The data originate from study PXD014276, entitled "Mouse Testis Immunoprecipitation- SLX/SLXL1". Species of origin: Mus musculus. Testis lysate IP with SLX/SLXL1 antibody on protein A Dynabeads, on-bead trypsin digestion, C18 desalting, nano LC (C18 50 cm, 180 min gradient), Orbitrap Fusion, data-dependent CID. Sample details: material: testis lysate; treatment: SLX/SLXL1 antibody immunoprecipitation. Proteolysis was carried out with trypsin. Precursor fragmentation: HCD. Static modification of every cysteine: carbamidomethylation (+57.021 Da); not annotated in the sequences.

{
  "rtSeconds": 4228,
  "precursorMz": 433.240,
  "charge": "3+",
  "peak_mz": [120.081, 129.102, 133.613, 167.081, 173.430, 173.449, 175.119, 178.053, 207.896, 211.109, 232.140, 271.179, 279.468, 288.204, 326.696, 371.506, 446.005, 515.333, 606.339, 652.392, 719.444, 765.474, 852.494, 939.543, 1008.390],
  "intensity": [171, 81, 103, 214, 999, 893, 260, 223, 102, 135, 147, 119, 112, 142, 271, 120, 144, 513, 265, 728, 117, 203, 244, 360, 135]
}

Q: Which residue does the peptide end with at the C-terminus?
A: R, that is, arginine.

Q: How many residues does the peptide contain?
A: A total of 11 residues.

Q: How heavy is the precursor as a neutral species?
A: The neutral mass is 1296.698 Da, from (m/z − 1.00728) × 3.

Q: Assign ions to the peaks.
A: y(1) = 175.119, y(2) = 288.204, y(4) = 515.333, y(5) = 652.392, y(5)++ = 326.696, y(6) = 765.474, y(7) = 852.494, y(8) = 939.543, y(2)-NH3 = 271.179, b(2)-NH3 = 211.109

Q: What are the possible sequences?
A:
* VQMSSLHNIIR: 99%

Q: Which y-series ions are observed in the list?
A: y1, y2, y4, y5, y6, y7 and y8.

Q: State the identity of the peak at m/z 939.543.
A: m/z 939.543 is labelled y(8), which refers to the last 8 residues (SSLHNIIR), charge 1+.